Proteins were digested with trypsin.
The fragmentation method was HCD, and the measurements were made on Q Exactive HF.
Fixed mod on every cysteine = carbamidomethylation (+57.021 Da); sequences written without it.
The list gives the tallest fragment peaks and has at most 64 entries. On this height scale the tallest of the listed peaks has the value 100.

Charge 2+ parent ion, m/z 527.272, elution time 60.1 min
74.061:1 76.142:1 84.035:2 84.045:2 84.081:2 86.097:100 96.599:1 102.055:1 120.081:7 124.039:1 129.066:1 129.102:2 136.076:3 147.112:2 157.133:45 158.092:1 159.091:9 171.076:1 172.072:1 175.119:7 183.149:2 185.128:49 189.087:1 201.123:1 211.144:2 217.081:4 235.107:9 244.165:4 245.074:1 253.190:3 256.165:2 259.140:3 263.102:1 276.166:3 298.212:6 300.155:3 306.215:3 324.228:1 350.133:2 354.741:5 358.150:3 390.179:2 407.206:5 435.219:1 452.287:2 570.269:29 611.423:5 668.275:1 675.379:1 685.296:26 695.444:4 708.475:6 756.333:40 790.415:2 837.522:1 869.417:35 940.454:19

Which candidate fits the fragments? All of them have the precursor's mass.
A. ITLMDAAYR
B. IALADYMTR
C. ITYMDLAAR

(B)
Matching b and y ions: 2 for A, 10 for B and 2 for C.

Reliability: secure, 99%
Marked peaks: 74.061 = imm. T | 86.097 = imm. L/I | 136.076 = imm. Y | 157.133 = a2 | 158.092 = y1-NH3 | 175.119 = y1 | 185.128 = b2 | 256.165 = int(ALA) | 259.140 = y2-NH3 | 276.166 = y2 | 298.212 = b3 | 300.155 = int(LAD) | 350.133 = int(ADY) | 390.179 = y3-NH3 | 407.206 = y3 | 570.269 = y4 | 668.275 = y5-NH3 | 685.296 = y5 | 756.333 = y6 | 869.417 = y7 | 940.454 = y8